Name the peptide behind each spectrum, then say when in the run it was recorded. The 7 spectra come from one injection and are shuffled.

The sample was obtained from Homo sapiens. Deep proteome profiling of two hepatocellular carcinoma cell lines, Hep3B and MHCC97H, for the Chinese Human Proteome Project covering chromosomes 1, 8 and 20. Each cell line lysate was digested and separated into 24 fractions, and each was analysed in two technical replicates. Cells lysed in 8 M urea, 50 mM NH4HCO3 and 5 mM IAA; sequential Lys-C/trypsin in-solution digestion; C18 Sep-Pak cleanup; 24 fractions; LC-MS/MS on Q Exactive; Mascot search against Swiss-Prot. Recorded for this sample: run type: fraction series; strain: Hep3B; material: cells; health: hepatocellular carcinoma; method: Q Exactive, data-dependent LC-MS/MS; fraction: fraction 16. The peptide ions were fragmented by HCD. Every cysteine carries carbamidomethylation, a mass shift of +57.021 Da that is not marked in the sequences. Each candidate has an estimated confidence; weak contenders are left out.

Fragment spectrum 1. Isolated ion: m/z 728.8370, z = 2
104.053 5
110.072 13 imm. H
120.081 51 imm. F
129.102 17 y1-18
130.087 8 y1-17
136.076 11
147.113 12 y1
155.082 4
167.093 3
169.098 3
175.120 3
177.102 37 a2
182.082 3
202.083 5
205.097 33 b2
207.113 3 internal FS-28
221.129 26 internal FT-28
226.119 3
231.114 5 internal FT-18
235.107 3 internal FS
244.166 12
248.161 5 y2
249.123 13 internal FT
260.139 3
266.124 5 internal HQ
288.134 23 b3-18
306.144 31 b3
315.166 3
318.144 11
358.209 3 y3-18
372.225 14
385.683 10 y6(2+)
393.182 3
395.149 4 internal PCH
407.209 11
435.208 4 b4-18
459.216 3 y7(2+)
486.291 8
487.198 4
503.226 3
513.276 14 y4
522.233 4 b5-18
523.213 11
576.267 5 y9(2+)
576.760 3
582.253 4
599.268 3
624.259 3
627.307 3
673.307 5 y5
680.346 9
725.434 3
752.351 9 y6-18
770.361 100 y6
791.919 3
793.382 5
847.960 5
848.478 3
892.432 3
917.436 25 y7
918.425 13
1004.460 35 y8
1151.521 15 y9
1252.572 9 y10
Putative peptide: GFTFSFPCHQTK
Chance of being right: 99%
Could also be: none close
RT: 31.5 min

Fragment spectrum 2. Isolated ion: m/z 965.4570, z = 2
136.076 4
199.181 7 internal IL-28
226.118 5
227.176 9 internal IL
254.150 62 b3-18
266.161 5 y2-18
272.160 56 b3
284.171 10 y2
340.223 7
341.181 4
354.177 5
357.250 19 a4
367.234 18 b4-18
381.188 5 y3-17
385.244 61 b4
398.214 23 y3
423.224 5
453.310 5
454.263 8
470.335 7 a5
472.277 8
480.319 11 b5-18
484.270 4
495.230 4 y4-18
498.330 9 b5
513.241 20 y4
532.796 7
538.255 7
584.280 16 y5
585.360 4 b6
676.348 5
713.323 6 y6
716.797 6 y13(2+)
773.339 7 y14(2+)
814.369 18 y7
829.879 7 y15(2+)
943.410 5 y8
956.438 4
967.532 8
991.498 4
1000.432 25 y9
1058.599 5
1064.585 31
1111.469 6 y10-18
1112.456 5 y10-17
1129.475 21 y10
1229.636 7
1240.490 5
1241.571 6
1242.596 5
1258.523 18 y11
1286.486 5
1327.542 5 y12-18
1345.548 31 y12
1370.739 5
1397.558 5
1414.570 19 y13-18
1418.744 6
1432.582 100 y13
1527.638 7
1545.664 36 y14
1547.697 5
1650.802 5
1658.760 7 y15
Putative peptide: GTILISSEEGETEAN[+0.9840]NHK
Chance of being right: 98%
Could also be: none close
RT: 21.5 min

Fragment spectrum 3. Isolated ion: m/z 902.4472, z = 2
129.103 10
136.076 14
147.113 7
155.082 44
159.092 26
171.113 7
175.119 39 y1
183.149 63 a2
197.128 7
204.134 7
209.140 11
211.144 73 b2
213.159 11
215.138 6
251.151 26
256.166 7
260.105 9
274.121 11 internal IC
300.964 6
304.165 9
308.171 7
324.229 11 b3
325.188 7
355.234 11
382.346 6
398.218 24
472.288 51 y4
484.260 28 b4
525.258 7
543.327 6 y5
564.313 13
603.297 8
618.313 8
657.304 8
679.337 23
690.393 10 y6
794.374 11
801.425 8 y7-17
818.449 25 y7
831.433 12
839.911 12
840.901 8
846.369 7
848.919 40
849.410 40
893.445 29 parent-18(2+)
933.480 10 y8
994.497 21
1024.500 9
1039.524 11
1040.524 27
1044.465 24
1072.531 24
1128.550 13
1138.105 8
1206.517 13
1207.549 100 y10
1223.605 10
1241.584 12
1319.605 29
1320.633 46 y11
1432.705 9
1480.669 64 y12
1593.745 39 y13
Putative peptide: PIICICNDQFAPSLR
Chance of being right: 99%
Could also be: none close
RT: 38.7 min

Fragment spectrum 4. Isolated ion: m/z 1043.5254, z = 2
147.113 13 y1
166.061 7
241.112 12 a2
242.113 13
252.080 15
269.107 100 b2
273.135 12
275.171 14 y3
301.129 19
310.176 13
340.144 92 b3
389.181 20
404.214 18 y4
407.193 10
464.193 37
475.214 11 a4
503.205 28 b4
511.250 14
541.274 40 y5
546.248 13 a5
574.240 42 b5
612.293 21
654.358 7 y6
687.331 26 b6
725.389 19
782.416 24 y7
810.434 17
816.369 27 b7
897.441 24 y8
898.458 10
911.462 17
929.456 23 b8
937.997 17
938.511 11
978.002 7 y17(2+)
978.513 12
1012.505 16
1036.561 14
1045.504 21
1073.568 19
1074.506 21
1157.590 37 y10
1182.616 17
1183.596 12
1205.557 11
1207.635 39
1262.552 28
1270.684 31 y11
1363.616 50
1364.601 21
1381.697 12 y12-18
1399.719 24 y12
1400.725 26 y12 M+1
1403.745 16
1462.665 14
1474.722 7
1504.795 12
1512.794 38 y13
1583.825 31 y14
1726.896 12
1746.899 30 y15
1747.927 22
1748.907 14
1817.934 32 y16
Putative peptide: MHAYALELLFDQLHEGAK
Chance of being right: 99%
Could also be: none close
RT: 45.5 min

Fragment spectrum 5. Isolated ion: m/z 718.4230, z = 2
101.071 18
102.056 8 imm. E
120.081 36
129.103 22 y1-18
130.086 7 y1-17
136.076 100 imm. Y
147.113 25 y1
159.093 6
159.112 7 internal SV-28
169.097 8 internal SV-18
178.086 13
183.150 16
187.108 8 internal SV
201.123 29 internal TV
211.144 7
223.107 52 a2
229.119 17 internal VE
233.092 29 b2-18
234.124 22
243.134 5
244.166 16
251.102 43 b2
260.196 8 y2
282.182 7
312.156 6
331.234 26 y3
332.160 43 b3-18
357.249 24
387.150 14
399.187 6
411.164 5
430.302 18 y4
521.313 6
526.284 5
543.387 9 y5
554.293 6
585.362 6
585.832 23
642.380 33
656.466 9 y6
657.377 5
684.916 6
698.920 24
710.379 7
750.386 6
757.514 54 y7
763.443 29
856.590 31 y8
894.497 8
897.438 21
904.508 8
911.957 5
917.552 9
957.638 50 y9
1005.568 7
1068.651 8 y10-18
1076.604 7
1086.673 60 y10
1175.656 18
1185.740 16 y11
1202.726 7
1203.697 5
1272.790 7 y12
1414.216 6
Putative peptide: YSVETVTLLVALK
Chance of being right: 99%
Could also be: none close
RT: 45.5 min

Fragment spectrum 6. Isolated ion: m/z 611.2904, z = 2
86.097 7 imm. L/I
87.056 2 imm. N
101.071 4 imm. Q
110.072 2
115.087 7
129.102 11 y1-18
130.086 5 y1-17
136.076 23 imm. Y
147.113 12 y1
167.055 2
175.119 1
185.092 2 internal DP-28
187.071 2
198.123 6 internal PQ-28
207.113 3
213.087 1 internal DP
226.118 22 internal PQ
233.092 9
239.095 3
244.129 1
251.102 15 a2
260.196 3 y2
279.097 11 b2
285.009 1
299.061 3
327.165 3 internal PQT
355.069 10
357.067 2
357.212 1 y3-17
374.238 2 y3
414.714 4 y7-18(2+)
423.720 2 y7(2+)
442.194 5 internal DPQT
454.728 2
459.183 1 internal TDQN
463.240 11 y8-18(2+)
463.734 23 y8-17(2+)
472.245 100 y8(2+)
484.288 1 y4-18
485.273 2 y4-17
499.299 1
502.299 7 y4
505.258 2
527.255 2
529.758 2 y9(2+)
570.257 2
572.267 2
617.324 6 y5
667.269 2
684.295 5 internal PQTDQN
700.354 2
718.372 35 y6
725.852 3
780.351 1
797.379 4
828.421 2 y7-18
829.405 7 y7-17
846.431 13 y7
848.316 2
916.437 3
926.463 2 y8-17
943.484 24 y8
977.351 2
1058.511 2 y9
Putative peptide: YDPQTDQNIK
Chance of being right: 99%
Could also be: none close
RT: 14.1 min

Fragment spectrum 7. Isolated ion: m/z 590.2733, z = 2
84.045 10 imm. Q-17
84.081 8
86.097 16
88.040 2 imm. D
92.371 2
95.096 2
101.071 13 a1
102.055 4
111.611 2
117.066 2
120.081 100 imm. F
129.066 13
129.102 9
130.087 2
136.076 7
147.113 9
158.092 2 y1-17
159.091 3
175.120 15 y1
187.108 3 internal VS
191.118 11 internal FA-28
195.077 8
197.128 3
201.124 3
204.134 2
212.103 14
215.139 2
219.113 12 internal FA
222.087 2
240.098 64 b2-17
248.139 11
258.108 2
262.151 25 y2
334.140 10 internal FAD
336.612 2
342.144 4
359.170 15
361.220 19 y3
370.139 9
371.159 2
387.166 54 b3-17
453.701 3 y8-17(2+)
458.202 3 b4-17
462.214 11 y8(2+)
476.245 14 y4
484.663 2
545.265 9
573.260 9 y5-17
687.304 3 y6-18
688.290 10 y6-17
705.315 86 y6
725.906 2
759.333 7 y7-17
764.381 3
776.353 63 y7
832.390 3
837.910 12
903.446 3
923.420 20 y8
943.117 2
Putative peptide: QQFADNDVSR
Chance of being right: 99%
Could also be: none close
RT: 20.6 min